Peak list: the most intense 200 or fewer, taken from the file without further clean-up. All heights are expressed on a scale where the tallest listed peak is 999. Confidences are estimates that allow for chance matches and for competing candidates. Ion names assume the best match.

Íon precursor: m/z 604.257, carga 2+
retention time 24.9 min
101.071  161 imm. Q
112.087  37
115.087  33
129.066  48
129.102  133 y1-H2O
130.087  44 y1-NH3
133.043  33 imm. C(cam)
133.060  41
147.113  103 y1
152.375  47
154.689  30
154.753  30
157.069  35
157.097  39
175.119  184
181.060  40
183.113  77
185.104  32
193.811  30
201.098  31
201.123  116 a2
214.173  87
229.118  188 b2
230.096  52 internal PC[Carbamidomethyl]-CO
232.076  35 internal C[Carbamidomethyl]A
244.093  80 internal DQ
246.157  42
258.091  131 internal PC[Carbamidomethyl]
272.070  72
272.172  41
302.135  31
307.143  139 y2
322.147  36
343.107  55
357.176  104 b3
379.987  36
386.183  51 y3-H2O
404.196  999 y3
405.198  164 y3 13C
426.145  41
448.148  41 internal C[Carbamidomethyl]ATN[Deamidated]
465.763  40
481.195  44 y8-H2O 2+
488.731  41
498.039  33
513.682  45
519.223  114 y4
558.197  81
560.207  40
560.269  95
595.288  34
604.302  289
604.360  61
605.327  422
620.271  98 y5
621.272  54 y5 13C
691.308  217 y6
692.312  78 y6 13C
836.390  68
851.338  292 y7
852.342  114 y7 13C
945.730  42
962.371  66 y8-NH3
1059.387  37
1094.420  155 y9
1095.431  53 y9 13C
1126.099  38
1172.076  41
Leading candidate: LDQC[Carbamidomethyl]ATN[Deamidated]PC[Carbamidomethyl]K 0.99
Modifications: carbamidomethylation on C4, deamidation on N7 and carbamidomethylation on C9
Molecular formula: C47H78N14O19S2
Calculated mass: 1206.5009 Da
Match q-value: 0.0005
From protein: Protocadherin Fat 4 (Fat4, A0A2B4S1B7)
Protein positions: 4104-4113
Precursor neutral mass: 1206.499 Da

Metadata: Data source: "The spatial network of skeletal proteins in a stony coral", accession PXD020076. The sample comes from Stylophora pistillata. Digestion was done with trypsin. Instrument: Q Exactive HF.